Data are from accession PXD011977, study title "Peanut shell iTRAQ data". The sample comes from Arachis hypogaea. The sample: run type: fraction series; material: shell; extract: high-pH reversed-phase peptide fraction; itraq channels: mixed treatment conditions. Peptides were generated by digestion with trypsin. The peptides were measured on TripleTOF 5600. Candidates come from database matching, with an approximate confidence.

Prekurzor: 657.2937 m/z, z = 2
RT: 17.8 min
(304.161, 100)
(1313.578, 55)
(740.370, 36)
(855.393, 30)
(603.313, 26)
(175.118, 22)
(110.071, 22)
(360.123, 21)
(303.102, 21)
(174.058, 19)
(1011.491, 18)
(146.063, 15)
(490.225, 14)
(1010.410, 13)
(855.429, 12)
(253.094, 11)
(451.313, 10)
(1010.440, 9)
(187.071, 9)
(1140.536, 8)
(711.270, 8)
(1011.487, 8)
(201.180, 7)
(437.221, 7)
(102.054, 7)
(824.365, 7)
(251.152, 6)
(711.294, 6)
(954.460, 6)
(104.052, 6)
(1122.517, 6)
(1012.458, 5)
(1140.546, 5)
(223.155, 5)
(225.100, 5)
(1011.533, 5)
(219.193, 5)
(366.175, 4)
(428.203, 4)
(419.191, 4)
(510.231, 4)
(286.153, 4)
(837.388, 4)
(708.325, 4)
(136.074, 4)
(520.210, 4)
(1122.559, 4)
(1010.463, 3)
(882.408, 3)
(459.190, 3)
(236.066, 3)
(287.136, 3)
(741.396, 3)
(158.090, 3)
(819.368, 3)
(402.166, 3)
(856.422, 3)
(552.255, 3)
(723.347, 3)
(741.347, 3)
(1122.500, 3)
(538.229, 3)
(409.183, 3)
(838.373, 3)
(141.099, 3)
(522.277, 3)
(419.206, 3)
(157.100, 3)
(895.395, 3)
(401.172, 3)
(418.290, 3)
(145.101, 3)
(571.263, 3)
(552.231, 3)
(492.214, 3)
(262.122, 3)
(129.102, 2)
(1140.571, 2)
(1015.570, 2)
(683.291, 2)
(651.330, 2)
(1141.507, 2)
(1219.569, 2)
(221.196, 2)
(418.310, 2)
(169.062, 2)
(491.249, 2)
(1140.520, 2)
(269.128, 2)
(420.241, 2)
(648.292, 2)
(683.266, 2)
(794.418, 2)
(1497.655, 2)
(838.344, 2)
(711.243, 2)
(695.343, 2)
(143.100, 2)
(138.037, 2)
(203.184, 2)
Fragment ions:
* 102.054 = imm(E)
* 104.052 = imm(M)
* 110.071 = imm(H)
* 146.063 = a1
* 158.090 = y1-NH3
* 169.062 = internal-EG-H2O
* 174.058 = b1
* 175.118 = y1
* 187.071 = internal-EG
* 223.155 = internal-HL-CO
* 251.152 = internal-HL
* 253.094 = internal-DH
* 286.153 = y2-H2O
* 287.136 = y2-NH3
* 303.102 = b2
* 304.161 = y2
* 360.123 = b3
* 366.175 = internal-DHL
* 401.172 = y3-H2O
* 402.166 = y3-NH3
* 409.183 = internal-GVDH
* 419.191 = y3
* 428.203 = y7++
* 459.190 = b4
* 490.225 = y4
* 603.313 = y5
* 648.292 = precursor-H2O++
* 711.270 = b6
* 723.347 = y6-NH3
* 740.370 = y6
* 824.365 = b7
* 837.388 = y7-H2O
* 838.373 = y7-NH3
* 855.393 = y7
* 895.395 = b8
* 954.460 = y8
* 1010.410 = b9
* 1011.487 = y9
* 1122.517 = y10-H2O
* 1140.520 = y10
* 1313.578 = precursor
Potential peptides: {"(+42.01)-MEGVDHLADER": "high"}
Modified residues: acetylation on the N-terminus | Calculated monoisotopic mass: 1312.5718 Da | Share of listed intensity explained: 70% | Backbone bonds with an ion: 10 of 10 | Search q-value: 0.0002 | Protein match: Acyl-coenzyme A oxidase (Ahy_Scaffold1g107098, A0A444WUN4) | Position in protein: 1-11 | Species: Arachis hypogaea | Order not fixed by the main ion series: none